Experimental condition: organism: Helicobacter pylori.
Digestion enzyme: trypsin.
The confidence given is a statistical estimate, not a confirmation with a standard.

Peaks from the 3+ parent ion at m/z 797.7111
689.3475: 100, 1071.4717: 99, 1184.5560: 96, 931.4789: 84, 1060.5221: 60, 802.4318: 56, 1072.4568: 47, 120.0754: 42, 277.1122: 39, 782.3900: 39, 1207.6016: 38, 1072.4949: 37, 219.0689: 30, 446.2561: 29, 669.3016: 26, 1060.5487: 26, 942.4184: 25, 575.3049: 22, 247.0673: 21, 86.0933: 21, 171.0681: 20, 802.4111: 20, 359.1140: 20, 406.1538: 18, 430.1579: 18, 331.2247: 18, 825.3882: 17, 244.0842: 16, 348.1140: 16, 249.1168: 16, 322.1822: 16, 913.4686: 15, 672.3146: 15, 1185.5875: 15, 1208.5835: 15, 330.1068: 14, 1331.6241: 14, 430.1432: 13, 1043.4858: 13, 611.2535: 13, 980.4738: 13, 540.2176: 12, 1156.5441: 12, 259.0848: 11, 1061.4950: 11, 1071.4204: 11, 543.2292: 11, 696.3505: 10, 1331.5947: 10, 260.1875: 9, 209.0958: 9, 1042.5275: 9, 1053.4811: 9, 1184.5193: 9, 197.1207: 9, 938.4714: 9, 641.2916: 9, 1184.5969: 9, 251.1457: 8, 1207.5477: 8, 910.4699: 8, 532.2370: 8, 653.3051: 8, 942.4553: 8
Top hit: DMTIAHLC(cam)EIFEEINEDALK
How sure: 99%
Lower-ranked matches: none
Mods: carbamidomethylation on C8
Molecular formula: C103H163N25O36S2
Precursor error: -0.8 ppm
Explained intensity: 52%
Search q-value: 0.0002
Measured neutral mass: 2390.111 Da
Identified fragments:
* 330.1068 = b3-18
* 430.1579 = internal NEDA
* 446.2561 = y4
* 532.2370 = b5
* 575.3049 = y5
* 669.3016 = b6
* 672.3146 = y6-17
* 689.3475 = y6
* 782.3900 = b7
* 802.4318 = y7
* 913.4686 = y8-18
* 931.4789 = y8
* 942.4184 = b8
* 1043.4858 = y9-17
* 1060.5221 = y9
* 1071.4717 = b9
* 1184.5560 = b10
* 1207.6016 = y10
* 1331.6241 = b11